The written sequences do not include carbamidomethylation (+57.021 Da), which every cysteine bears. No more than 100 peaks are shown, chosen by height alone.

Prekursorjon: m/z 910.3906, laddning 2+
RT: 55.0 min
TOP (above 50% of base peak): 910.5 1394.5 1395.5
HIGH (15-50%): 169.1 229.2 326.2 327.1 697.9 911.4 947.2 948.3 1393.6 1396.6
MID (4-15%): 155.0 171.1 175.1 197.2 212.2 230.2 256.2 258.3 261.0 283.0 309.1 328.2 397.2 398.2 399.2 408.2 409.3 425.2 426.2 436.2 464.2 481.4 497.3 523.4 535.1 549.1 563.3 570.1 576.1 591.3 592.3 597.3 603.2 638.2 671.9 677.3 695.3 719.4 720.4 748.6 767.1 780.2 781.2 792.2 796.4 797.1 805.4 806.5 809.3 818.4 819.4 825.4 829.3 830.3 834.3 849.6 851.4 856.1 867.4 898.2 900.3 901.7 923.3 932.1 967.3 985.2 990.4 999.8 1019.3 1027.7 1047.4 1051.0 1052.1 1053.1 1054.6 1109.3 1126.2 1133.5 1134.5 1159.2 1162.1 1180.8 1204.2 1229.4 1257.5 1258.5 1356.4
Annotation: 175.1 y1, 523.4 y4, 638.2 y5, 898.2 y7, 1257.5 y10, 464.2 b4, 563.3 b5, 809.3 b7, 309.1 b3-H2O, 677.3 b6-NH3, 792.2 b7-NH3, 212.2 a2, 901.7 p-H2O(2+)
Match: [-17.0265]-QQSHVMDIMEDSFNR
Confidence in the match: 75%
Other possibilities: [-17.0265]-QQSVHMDIMEDSFNR (prob. 15%)
The order of two neighbouring residues is in doubt.

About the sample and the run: Derived from Sus scrofa domesticus. Recorded for this sample: material: articular cartilage explant; medium: SILAC DMEM with 10% dialyzed FBS, heavy arginine and lysine. Digest: trypsin. These are HCD spectra acquired on Orbitrap Fusion Lumos. MS2 resolution: low (0.5 m/z tolerance).